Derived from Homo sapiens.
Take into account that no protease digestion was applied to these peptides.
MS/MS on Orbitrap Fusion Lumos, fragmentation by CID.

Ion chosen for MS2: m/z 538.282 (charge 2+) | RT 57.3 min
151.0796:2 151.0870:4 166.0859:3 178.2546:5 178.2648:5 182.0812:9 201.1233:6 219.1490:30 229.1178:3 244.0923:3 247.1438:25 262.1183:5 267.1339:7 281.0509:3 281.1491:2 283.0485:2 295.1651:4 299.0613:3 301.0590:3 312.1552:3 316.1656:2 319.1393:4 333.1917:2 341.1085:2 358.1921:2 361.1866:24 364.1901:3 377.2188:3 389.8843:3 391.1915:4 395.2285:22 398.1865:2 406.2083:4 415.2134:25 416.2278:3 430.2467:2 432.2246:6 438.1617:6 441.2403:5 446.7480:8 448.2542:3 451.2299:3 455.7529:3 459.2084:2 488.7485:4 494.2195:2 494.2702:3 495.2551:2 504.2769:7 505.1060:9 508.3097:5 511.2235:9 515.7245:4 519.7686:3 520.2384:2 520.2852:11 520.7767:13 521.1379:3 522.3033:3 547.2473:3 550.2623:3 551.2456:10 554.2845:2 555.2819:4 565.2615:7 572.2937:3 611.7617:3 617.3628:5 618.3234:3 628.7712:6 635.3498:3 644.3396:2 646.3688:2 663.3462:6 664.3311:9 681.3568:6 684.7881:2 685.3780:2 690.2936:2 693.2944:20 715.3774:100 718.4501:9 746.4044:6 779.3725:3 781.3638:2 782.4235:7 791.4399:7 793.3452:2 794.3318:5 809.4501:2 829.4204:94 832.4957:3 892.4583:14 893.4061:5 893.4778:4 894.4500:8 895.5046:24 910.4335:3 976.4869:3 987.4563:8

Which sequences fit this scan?
VFNPSVLHY
Confidence in the match: 99%

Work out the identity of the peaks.
182.0812 -> y1, 319.1393 -> y2, 432.2246 -> y3, 618.3234 -> y5, 715.3774 -> y6, 358.1921 -> y6 2+, 829.4204 -> y7, 415.2134 -> y7 2+, 976.4869 -> y8, 488.7485 -> y8 2+, 247.1438 -> b2, 361.1866 -> b3, 644.3396 -> b6, 406.2083 -> y7-H2O 2+, 219.1490 -> a2, 333.1917 -> a3, 262.1183 -> internal FN
Looks chimeric with: LALSHPYLY [z=2] - 295.1651 -> y2, 522.3033 -> b5, 555.2819 -> y4, 779.3725 -> y6, 782.4235 -> b7, 892.4583 -> y7, 895.5046 -> b8